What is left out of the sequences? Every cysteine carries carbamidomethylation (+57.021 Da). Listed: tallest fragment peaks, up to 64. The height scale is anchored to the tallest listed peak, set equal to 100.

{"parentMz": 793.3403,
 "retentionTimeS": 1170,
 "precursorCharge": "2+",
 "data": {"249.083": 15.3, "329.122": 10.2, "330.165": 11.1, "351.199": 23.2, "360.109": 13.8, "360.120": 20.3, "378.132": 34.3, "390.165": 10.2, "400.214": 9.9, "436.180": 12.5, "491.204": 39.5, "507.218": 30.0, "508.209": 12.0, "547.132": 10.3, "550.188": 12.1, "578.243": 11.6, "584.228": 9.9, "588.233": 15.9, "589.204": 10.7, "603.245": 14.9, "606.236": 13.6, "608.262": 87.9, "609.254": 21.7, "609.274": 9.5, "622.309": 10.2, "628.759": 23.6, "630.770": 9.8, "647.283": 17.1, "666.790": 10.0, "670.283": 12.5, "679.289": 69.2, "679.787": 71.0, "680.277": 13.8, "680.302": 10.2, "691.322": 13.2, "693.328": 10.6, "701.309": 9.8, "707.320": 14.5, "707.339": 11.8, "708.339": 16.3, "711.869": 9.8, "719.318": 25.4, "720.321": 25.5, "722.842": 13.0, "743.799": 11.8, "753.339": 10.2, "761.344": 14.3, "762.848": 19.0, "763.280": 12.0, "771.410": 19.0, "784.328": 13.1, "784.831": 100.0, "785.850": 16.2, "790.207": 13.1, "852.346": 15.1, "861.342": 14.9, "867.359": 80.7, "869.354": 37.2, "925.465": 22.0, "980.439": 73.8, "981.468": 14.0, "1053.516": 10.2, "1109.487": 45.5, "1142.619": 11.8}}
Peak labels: precursor-NH3++ 784.831, y5 608.262, y7 867.359, y8 980.439, y11++ 13C 679.787, y11++ 679.289, y9 1109.487, y4 507.218, b6 719.318, y10++ 628.759, y11-CH4SO++ 647.283, b5-H2O 588.233, b7-H2O 861.342, precursor-CH4SO++ 761.344, b5 606.236, a6 691.322, precursor-H2O++ 784.328, y3 436.180, y11-H2O++ 670.283, y6 707.339, y12++ 743.799, a5 578.243, b3 330.165, int. M(+15.99)EL 390.165, b6-H2O 701.309
ID: VETM(+15.99)ELCVTACEK
Estimated confidence: confident
PTMs: oxidation on M4
Elemental formula: C63H108N16O25S3
Monoisotopic mass: 1584.6834 Da
Bond coverage: 10 of 12
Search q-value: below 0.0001
Neutral mass: 1584.666 Da
Order taken from the database: C11-K13

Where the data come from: The sample: organism: Macaca fascicularis; material: sperm. Cleaved with trypsin. Instrument = timsTOF Pro.